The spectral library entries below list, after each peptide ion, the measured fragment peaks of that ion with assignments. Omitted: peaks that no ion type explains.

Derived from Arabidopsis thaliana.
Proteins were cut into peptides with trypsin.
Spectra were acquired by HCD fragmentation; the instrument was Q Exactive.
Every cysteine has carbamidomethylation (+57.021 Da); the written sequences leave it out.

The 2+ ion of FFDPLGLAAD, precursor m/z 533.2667
120.08	97	F immonium
134.04	84	y1
143.08	65	internal AA
143.12	8	internal LG-CO
171.11	12	internal LG
183.15	22	internal PL-CO
187.07	9	y2-H2O
205.08	100	y2
211.14	22	internal PL
242.15	25	internal GLA
267.15	35	a2
268.17	49	internal PLG
276.12	16	y3
295.14	10	b2
313.19	10	internal GLAA
381.25	31	internal PLGL
383.19	15	internal DPLG
410.17	24	b3
452.29	16	internal PLGLA
677.33	76	b6
790.41	68	b7
861.44	20	b8
ID confidence: 99%

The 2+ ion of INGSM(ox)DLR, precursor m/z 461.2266
175.12	40	y1
200.14	17	a2
211.11	24	b2-NH3
228.13	33	b2
288.20	85	y2
550.26	23	y4
630.32	76	y6-CH4SO
694.32	100	y6
744.36	78	y7-CH4SO
791.33	39	y7-NH3
808.36	92	y7
ID confidence: 99%